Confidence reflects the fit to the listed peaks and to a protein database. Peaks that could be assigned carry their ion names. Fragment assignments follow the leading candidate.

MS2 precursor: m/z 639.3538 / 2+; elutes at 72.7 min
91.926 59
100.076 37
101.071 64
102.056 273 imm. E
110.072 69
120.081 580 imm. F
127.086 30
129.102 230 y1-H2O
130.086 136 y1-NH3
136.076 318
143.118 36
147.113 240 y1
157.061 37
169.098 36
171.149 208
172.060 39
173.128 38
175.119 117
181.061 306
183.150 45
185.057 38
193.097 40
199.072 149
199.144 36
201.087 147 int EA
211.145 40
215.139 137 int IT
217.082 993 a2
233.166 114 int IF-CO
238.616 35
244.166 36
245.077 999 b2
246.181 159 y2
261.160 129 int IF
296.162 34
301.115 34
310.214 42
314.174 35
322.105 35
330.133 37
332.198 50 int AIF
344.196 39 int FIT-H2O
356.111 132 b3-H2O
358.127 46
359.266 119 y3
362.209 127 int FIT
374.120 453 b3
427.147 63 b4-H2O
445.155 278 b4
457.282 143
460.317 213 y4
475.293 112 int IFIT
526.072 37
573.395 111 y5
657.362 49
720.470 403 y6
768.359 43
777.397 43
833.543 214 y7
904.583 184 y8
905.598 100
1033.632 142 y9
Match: DEEAIFITLVK (prob. 0.99)
Mods: none; Chemical formula: C59H96N12O19; Explained intensity: 73%; Bond coverage: 9 of 10; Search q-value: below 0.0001; Source protein: Zinc finger protein 638 (ZNF638, Q14966); Protein positions: 985-995; Observed mass: 1276.693 Da; Residues whose order the peaks leave open: D1-E2

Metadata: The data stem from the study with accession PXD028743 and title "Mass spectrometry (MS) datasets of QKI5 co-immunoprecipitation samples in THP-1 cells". Sample organism: Homo sapiens. The sample: strain: THP-1; material: nuclear lysate; treatment: anti-QKI5 immunoprecipitation. Digestion of the proteins employed trypsin. Run on Q Exactive, fragmented with HCD.